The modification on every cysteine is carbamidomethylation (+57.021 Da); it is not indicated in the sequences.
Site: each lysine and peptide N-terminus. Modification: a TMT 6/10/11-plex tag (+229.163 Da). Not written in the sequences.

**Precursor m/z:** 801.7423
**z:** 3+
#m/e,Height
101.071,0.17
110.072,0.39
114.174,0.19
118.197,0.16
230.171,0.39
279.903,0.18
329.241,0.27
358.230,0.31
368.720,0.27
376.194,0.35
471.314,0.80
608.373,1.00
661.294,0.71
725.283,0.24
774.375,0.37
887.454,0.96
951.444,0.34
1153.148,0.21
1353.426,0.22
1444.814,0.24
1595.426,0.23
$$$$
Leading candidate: QIHQSVTDTNVILSM(ox)DNSR [very likely]
Formula: C96[13C]4H168N29[15N]O36S
Monoisotopic mass: 2402.2063 Da
Precursor mass error: -0.5 ppm
Intensity explained: 62%
Backbone bonds with an ion: 6 of 18
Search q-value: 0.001
From protein: Keratin, type II cytoskeletal 2 epidermal (KRT2, P35908)
Protein's organism: Homo sapiens
Termini: one end was not made by the enzyme
Residues the ladder does not order: S5-L13, S14-D16, N17-R19
Peak annotations: 101.071: imm(Q) | 110.072: imm(H) | 230.171: tag ion | 358.230: b1 | 368.720: b4²⁺ | 376.194: y3 | 471.314: b2 | 608.373: b3 | 661.294: y6-CH4SO | 725.283: y6 | 774.375: y7-CH4SO

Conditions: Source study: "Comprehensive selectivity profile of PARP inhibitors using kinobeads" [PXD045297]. Organism of origin: Homo sapiens. The sample: material: lysate mix of HEK293, K-562, HepG2 cells and placenta; method: kinobeads pull-down, TMT labelled. Digest: trypsin.